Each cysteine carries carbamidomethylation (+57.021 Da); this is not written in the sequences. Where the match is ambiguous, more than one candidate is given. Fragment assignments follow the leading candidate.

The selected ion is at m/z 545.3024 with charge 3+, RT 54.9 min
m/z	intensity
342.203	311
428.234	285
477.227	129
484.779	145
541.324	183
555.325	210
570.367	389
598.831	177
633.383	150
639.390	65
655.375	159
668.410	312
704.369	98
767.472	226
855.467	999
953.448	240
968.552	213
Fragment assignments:
- 855.467: b9
- 428.234: b9^2
- 968.552: b10 +I
- 484.779: b10^2
Leading candidate: LSKTGVPDGIMQFIK - weak
Precursor neutral mass: 1632.885 Da

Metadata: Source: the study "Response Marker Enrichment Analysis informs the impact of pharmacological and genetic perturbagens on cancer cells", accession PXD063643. Sample species: Homo sapiens. Recorded for this sample: strain: MV4-11; material: acute myeloid leukaemia cell line cells; health: acute myeloid leukaemia; extract: phosphopeptide enrichment (TiO2). Proteolytic enzyme: trypsin. Instrument of acquisition: Q Exactive.